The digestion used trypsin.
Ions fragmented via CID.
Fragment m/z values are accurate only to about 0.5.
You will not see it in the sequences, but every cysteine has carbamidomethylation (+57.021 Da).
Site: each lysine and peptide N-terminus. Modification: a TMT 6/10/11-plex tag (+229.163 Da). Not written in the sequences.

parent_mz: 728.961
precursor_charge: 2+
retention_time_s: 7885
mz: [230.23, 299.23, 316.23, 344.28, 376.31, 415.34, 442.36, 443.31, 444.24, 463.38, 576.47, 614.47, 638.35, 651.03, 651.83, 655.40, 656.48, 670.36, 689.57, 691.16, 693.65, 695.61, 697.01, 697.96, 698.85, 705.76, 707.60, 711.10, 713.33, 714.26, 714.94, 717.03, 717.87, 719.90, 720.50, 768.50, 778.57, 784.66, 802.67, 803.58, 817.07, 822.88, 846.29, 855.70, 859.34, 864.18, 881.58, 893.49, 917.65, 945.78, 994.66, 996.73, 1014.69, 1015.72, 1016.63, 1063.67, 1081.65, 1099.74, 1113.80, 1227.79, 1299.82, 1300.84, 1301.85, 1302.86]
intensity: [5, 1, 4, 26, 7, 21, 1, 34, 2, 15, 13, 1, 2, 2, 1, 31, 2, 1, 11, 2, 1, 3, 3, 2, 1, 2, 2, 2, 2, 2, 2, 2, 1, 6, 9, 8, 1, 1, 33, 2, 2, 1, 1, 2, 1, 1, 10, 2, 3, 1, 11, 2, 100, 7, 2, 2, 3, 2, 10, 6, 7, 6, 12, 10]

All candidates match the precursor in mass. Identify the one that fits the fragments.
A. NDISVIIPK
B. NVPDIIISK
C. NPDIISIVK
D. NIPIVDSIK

B

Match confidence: 99%
Labelled peaks: a1 (316.23), b1 (344.28), y1 (376.31), a2 (415.34), b2 (443.31), b2 isotope (444.24), y2 (463.38), y3 (576.47), b4 (655.40), b4 isotope (656.48), y4 (689.57), b5 (768.50), y5 (802.67), y5 isotope (803.58), b6 (881.58), y6 (917.65), b7 (994.66), y7 (1014.69), y7 isotope (1015.72), b8 (1081.65), y8 (1113.80)